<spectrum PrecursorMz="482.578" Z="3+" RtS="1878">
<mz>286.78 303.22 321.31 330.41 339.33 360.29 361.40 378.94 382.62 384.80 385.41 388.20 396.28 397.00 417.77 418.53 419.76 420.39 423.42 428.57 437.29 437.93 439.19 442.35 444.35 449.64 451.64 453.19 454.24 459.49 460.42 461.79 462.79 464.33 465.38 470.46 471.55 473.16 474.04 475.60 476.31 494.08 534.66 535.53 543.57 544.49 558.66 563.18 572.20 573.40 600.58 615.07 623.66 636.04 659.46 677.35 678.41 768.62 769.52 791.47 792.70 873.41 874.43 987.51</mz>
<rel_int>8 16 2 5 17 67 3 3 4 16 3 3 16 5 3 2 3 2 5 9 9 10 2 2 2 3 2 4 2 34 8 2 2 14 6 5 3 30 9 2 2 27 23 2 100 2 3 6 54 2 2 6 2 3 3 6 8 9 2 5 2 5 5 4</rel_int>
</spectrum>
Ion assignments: y8 = 874.43, y8^2 = 437.93, y9 +L = 987.51, y9^2 = 494.08, b3 +DLM = 360.29, b4 +V = 459.49, b5 +L = 572.20, b8 +EDG = 873.41, b8^2 = 437.29, b10^2 +VL = 543.57, b3 13C = 361.40, b4 13C = 460.42
Proposed sequence: DLMVLEDGVLEGR
Match confidence: 70%
Alternative assignments: none found
Precursor neutral mass: 1444.712 Da

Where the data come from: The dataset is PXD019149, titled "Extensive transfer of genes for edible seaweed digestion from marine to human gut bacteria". The sample was taken from Bacteroides thetaiotaomicron. Sample conditions: strain: 3731. The digesting enzyme was trypsin. Mass spectrometer LTQ Orbitrap Classic, fragmentation CID. Fragment m/z values are accurate only to about 0.5.